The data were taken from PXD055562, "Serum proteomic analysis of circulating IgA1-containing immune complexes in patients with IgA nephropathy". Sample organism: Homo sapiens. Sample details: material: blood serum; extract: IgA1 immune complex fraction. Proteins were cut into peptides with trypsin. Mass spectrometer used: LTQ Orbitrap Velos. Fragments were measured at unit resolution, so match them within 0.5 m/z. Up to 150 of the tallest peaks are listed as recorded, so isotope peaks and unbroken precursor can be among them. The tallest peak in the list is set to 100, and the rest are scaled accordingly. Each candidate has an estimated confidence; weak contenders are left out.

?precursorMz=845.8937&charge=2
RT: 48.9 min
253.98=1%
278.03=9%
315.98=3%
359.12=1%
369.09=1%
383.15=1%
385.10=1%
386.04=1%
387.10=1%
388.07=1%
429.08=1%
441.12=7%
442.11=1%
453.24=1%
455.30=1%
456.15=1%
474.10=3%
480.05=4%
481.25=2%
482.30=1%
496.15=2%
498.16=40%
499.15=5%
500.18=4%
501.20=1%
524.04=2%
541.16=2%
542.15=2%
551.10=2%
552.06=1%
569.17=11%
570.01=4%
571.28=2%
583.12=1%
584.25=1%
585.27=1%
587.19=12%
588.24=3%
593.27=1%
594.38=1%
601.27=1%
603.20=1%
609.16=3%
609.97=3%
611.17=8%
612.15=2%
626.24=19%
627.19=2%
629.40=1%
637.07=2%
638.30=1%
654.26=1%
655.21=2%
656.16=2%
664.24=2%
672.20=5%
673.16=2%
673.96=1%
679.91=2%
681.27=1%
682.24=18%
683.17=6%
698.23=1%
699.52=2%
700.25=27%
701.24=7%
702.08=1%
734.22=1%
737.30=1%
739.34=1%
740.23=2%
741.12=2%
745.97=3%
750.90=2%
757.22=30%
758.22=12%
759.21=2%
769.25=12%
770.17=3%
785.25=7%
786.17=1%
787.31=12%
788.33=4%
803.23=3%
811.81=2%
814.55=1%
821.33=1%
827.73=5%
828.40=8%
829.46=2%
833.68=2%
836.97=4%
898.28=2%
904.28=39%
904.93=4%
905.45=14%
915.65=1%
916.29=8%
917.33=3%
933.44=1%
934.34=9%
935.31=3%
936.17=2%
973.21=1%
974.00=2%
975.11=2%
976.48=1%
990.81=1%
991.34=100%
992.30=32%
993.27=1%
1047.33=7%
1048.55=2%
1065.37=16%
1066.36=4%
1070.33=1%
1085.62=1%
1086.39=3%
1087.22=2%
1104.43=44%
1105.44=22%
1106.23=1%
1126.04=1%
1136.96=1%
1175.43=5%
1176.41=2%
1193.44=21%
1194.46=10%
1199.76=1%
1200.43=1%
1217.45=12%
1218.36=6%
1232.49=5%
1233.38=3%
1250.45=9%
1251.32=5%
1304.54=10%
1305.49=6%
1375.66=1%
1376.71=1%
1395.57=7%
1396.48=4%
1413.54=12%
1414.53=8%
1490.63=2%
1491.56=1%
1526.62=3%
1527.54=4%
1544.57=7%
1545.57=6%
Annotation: 278.03 -> y2 +MK, 441.12 -> y3 +Y, 498.16 -> y4 +G, 626.24 -> y5 +Q, 757.22 -> y6 +M, 904.28 -> y7 +F, 991.34 -> y8 +S, 1104.43 -> y9 +L, 1217.45 -> y10 +L, 1304.54 -> y11 +S, 1490.63 -> y13 +DA, 745.97 -> y13^2, 315.98 -> b3 +AED, 474.10 -> b5 +AS, 587.19 -> b6 +L, 700.25 -> b7 +L, 787.31 -> b8 +S, 934.34 -> b9 +F, 1065.37 -> b10 +M, 1193.44 -> b11 +Q, 1250.45 -> b12 +G, 1413.54 -> b13 +Y, 1544.57 -> b14 +M, 480.05 -> y4-18, 1086.39 -> y9-18, 569.17 -> b6-18, 682.24 -> b7-18, 769.25 -> b8-18, 916.29 -> b9-18, 1047.33 -> b10-18, 1175.43 -> b11-18, 1232.49 -> b12-18, 1395.57 -> b13-18, 1526.62 -> b14-18, 1527.54 -> b14-17, 836.97 -> precursor-18^2, 442.11 -> y3+i, 499.15 -> y4+i, 570.01 -> b6-18+i, 588.24 -> b6+i, 627.19 -> y5+i, 683.17 -> b7-18+i, 701.24 -> b7+i, 758.22 -> y6+i, 770.17 -> b8-18+i, 788.33 -> b8+i, 935.31 -> b9+i, 992.30 -> y8+i, 1066.36 -> b10+i, 1087.22 -> y9-18+i, 1105.44 -> y9+i, 1194.46 -> b11+i, 1218.36 -> y10+i, 1251.32 -> b12+i, 1305.49 -> y11+i, 1414.53 -> b13+i, 1491.56 -> y13+i, 1545.57 -> b14+i
Plausible peptides:
* AEDASLLSFMQGYMK: very high, 99%
Monoisotopic mass: 1689.7742 Da; Precursor mass error: -0.8 ppm; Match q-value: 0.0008; Precursor neutral mass: 1689.773 Da; Stretches of unproven order: A1-E2